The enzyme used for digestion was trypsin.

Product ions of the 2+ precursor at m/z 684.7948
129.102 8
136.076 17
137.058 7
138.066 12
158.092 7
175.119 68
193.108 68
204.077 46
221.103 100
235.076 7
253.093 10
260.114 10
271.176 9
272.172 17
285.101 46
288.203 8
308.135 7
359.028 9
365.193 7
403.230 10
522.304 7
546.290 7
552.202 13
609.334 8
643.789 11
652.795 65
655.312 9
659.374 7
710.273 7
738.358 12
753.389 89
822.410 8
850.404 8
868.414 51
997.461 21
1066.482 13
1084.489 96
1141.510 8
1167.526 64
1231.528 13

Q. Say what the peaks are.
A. y1 (175.119), y2 (288.203), y4 (522.304), y5 (609.334), y7 (753.389), y8 (868.414), y9 (997.461), y10 (1084.489), y11 (1231.528), b2 (285.101), y1-NH3 (158.092), y2-NH3 (271.176), y8-H2O (850.404), y10-H2O (1066.482), y11-CH4SO (1167.526), b2-CH4SO (221.103), b3-CH4SO (308.135), b5-CH4SO (552.202), p-CH4SO++ (652.795), M(ox)S internal (235.076), imm Y (136.076)

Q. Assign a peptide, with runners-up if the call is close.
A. HM(ox)SEDGSSAYLR [firm, 99%]

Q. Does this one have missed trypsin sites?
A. Zero.

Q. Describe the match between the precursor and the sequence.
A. theoretical_mz=684.7961; error=-1.8 ppm.

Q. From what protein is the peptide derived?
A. Fascin (PTSG_05707, F2UAZ6, Salpingoeca rosetta), residues 464 to 475.